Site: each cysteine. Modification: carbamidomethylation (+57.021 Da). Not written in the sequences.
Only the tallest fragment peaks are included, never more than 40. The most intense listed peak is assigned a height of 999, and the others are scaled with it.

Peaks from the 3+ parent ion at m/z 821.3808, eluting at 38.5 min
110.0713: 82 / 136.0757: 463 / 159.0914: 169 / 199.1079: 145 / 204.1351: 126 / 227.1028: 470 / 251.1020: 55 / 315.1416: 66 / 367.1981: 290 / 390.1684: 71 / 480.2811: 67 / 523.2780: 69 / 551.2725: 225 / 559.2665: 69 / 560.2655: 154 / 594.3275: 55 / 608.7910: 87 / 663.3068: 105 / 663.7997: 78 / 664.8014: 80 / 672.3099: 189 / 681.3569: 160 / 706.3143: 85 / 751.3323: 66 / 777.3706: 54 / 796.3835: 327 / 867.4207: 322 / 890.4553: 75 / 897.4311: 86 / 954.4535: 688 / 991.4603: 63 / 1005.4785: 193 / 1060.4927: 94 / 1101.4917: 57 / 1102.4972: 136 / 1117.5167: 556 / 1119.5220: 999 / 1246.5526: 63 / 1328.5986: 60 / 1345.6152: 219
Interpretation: no peptide assigned
Observed mass: 2461.121 Da

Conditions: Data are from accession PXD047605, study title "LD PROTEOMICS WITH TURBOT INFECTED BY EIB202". Organism(s): Scophthalmus maximus. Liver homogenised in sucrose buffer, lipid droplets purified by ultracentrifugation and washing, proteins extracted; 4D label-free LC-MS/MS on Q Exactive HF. Sample details: material: liver lipid droplets; time: 48 hours post-injection; treatment: PBS injection (control). Proteolysis was carried out with trypsin. Acquired on Q Exactive HF with HCD.